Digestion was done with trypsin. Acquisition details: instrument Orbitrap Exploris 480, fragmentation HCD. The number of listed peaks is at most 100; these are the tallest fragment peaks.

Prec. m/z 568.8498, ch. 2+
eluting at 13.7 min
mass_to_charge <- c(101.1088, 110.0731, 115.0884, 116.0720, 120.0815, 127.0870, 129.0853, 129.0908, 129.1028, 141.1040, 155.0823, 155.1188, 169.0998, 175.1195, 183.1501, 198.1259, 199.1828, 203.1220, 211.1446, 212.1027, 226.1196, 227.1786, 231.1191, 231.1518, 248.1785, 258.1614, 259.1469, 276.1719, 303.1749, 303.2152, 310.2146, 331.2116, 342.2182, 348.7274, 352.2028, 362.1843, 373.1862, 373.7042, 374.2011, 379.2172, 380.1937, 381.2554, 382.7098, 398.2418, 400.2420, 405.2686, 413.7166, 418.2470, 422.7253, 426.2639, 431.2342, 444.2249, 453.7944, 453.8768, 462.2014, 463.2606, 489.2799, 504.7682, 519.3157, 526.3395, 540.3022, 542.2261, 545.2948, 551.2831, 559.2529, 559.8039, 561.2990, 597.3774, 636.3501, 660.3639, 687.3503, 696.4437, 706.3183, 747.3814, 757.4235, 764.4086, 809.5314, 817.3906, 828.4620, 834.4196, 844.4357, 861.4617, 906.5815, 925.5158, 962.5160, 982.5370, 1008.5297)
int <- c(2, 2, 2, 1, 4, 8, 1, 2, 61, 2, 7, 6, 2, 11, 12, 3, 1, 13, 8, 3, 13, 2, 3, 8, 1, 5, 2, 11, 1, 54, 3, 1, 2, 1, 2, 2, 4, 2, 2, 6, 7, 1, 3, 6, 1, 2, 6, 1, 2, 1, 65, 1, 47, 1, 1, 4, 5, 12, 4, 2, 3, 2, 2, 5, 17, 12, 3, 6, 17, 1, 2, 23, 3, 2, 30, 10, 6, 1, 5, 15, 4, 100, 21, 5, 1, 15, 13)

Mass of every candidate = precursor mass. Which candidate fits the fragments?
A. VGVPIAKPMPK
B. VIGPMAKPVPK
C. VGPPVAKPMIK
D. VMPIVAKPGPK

Select D (VMPIVAKPGPK). Ion types: b and y; matched: 1 for A, 1 for B, 1 for C and 11 for D.

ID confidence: near certain, 99%
Assignments: 398.2418 y4 | 526.3395 y5 | 597.3774 y6 | 696.4437 y7 | 348.7274 y7(2+) | 809.5314 y8 | 405.2686 y8(2+) | 906.5815 y9 | 453.7944 y9(2+) | 519.3157 y10(2+) | 231.1191 b2 | 129.1028 y1-18 | 203.1220 a2 | 101.1088 imm(K)